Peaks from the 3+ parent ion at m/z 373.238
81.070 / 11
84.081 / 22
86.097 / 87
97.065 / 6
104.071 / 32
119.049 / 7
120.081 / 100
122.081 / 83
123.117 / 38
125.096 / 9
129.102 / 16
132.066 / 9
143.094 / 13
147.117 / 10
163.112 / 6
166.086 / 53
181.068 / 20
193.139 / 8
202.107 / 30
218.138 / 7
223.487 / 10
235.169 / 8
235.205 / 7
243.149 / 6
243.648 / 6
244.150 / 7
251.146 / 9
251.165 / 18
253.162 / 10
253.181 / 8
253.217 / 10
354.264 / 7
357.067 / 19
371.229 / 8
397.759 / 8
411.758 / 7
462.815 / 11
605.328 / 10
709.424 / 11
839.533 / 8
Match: KEIKILNIF
Estimated probability: 90%
Modified residues: none
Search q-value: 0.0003
Protein match: Transferrin receptor protein 1 (TFRC, P02786)
Observed mass: 1116.692 Da
Order not shown by the fragments: K1-I3, K4-N7
Annotated peaks: 166.086 (y1); 371.229 (b3); 839.533 (b7); 411.758 (b7-NH3 2+); 84.081 (immonium K-NH3); 86.097 (immonium L/I); 120.081 (immonium F)

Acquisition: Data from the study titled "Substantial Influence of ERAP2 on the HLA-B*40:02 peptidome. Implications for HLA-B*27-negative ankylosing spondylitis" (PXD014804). Biological source: Homo sapiens. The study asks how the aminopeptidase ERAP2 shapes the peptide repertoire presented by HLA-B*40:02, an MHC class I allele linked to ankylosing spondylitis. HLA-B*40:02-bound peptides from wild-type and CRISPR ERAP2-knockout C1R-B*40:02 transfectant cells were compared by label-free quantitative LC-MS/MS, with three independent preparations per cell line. Sample details: strain: HMy2.C1R transfected with HLA-B*40:02; material: B lymphoblastoid cells; extract: HLA class I-bound peptides (W6/32 immunoaffinity, acid elution). The peptides were analyzed without enzymatic digestion. The fragmentation method was HCD, and the measurements were made on Q Exactive.